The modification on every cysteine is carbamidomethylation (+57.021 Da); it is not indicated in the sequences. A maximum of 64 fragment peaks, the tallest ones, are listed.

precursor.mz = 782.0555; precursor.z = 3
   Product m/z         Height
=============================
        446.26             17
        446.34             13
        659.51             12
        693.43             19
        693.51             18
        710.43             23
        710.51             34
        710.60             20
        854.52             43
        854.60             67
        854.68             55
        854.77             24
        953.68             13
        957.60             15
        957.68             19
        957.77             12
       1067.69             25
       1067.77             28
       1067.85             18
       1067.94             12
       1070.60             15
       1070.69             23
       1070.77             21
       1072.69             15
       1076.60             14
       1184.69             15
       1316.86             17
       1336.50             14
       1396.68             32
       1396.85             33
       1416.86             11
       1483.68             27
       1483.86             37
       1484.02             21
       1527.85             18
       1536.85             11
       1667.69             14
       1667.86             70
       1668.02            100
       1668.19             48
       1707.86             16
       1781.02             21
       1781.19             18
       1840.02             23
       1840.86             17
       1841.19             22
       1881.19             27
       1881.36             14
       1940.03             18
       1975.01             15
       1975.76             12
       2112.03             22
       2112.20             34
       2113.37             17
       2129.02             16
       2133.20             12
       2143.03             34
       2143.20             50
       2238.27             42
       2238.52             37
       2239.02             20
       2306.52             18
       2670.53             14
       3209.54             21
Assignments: y4 446.26; y14 1396.85; y15 +S 1483.86; y17 +IA 1668.02; y18 +I 1781.02; y21²⁺ +FDT 1072.69; y16-H2O 1536.85; b6-H2O 659.51; b19-H2O 1881.19
Assignment: ISFDTIIASGVN(deam)GSMPHAVPSDK [long shot, 25%]; or something else [likely, 75%]

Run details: Species in the dataset: Mycoplasmoides genitalium G37 and Mycoplasma mycoides subsp. capri str. GM12. The enzyme used for digestion was trypsin. MS/MS acquired on LTQ Orbitrap Velos Pro. Fragment m/z values are accurate only to about 0.5.